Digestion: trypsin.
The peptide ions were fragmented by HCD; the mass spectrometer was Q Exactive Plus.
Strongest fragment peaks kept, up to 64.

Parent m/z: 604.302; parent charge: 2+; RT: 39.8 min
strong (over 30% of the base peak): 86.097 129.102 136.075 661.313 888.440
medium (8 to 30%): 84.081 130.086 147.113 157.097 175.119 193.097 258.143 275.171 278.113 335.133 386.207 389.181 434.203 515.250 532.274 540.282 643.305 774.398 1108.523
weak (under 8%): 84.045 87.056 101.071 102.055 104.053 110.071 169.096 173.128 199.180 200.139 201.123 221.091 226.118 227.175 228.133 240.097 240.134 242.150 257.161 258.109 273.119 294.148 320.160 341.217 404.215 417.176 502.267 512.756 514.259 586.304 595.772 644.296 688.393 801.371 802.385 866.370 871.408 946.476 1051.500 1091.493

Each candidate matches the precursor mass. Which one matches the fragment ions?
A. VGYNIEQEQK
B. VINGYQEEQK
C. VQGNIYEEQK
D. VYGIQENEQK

Answer A: VGYNIEQEQK. How many b and y ions match? 12 for A, 5 for B, 5 for C and 6 for D.

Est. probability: 0.99
Labelled peaks:
- immonium E-H2O, 84.05
- immonium K-NH3, 84.08
- immonium L/I, 86.10
- immonium N, 87.06
- immonium Q, 101.07
- immonium E, 102.06
- a2, 129.10
- y1-NH3, 130.09
- immonium Y, 136.08
- y1, 147.11
- b2, 157.10
- int GY-CO, 193.10
- int NI-CO, 200.14
- int GY, 221.09
- int NI, 228.13
- int EQ-H2O, 240.10
- y2-H2O, 257.16
- int EQ, 258.11
- y2-NH3, 258.14
- y2, 275.17
- int YN, 278.11
- b3, 320.16
- int GYN, 335.13
- y3-H2O, 386.21
- y3, 404.22
- b4-NH3, 417.18
- b4, 434.20
- y4-H2O, 514.26
- y4-NH3, 515.25
- y4, 532.27
- y5-H2O, 643.31
- y5, 661.31
- y6, 774.40
- y7-NH3, 871.41
- y7, 888.44
- y8, 1051.50
- y9-NH3, 1091.49
- y9, 1108.52